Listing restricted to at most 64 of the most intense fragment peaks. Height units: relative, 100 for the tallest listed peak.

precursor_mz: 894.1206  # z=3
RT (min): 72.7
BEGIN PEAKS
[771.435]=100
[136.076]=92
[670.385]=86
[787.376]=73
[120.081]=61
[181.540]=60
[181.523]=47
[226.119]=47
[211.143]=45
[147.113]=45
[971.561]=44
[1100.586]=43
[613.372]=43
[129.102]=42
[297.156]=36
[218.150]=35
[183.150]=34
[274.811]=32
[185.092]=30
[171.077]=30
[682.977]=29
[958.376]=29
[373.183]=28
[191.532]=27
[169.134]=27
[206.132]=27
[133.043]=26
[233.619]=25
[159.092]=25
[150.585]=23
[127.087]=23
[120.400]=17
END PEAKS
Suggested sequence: QGAAC[+57.0215]SVLYLTSVETESLTGPQAVAK - 90%
Mods: carbamidomethylation on C5 | Chemical formula: C115H190N30O41S | Monoisotopic mass: 2679.3425 Da | Mass error: -1.0 ppm | Bonds covered: 8 of 25 | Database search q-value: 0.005 | Protein: Tensin-2 (Tns2, Q8CGB6) | Residues: 1263-1288 | Organism: Mus musculus | Neutral mass: 2679.340 Da
Explained peaks: 129.10: y1-H2O, 133.04: immonium C(cam), 136.08: immonium Y, 147.11: y1, 218.15: y2, 226.12: internal PQ, 297.16: internal PQA, 613.37: y6, 670.39: y7, 771.44: y8, 787.38: b8, 971.56: y10, 1100.59: y11

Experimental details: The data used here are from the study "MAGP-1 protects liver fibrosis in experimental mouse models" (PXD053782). Organism: Mus musculus. Sample details: material: liver extracellular matrix scaffold; genotype: wild type (Mfap2+/+ littermate); treatment: carbon tetrachloride (CCl4) injection; time: 8 weeks of CCl4; extract: decellularized insoluble matrix, in-solution digest. Peptides were generated by digestion with trypsin. Instrument and fragmentation method: LTQ Orbitrap Elite, HCD.